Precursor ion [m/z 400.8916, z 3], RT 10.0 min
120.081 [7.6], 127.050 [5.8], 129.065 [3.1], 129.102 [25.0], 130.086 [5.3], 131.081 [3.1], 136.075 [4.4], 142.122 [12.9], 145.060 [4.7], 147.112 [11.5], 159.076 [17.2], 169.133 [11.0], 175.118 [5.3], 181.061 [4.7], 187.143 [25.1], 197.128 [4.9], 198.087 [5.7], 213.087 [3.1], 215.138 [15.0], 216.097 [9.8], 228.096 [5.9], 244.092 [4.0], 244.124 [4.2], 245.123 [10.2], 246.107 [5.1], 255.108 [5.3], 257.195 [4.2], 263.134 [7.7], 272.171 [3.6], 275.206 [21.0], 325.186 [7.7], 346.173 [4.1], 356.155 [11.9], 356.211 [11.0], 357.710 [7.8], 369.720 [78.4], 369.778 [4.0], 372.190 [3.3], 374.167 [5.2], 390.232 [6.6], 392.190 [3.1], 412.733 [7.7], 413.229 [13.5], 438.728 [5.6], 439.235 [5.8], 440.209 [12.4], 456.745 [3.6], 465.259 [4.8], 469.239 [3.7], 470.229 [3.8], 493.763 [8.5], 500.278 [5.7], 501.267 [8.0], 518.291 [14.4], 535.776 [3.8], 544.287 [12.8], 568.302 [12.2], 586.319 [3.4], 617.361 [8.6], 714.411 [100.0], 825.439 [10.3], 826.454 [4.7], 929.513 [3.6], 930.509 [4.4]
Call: ITGSQPVQDKK
Assignment confidence: 0.99
Close rivals: nothing close
Molecular formula: C51H89N15O18 | Theoretical neutral mass: 1199.6510 Da | Backbone bonds with an ion: 9 of 10 | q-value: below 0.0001 | Protein: RAB family (rab-1, Q9UAQ6) | Species: Caenorhabditis elegans | Order taken from the database: S4-Q5
Assignments:
120.081 [7.6] unknown, 127.050 [5.8] int. GS-H2O, 129.065 [3.1] unknown, 129.102 [25.0] y1-H2O, 130.086 [5.3] y1-NH3, 131.081 [3.1] int. TG-CO, 136.075 [4.4] unknown, 142.122 [12.9] unknown, 145.060 [4.7] int. GS, 147.112 [11.5] y1, 159.076 [17.2] int. TG, 169.133 [11.0] unknown, 175.118 [5.3] unknown, 181.061 [4.7] unknown, 187.143 [25.1] a2, 197.128 [4.9] b2-H2O, 198.087 [5.7] int. SQ-H2O, 213.087 [3.1] unknown, 215.138 [15.0] b2, 216.097 [9.8] int. SQ, 228.096 [5.9] int. TGS-H2O, 244.092 [4.0] int. QD, 244.124 [4.2] unknown, 245.123 [10.2] unknown, 246.107 [5.1] int. TGS, 255.108 [5.3] unknown, 257.195 [4.2] y2-H2O, 263.134 [7.7] unknown, 272.171 [3.6] unknown, 275.206 [21.0] y2, 325.186 [7.7] int. QPV, 346.173 [4.1] unknown, 356.155 [11.9] unknown, 356.211 [11.0] unknown, 357.710 [7.8] y6(2+), 369.720 [78.4] unknown, 369.778 [4.0] unknown, 372.190 [3.3] unknown, 374.167 [5.2] int. TGSQ, 390.232 [6.6] y3, 392.190 [3.1] unknown, 412.733 [7.7] y7-H2O(2+), 413.229 [13.5] y7-NH3(2+), 438.728 [5.6] unknown, 439.235 [5.8] unknown, 440.209 [12.4] int. PVQD, 456.745 [3.6] y8-NH3(2+), 465.259 [4.8] y8(2+), 469.239 [3.7] b5-H2O, 470.229 [3.8] unknown, 493.763 [8.5] y9(2+), 500.278 [5.7] y4-H2O, 501.267 [8.0] y4-NH3, 518.291 [14.4] y4, 535.776 [3.8] y10-NH3(2+), 544.287 [12.8] y10(2+), 568.302 [12.2] int. PVQDK, 586.319 [3.4] unknown, 617.361 [8.6] y5, 714.411 [100.0] y6, 825.439 [10.3] y7-NH3, 826.454 [4.7] unknown, 929.513 [3.6] unknown, 930.509 [4.4] unknown

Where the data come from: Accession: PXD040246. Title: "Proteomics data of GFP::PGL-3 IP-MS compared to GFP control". The sample material stems from Caenorhabditis elegans. Protease used: trypsin. Note that the data were acquired on Orbitrap Exploris 480 with HCD fragmentation.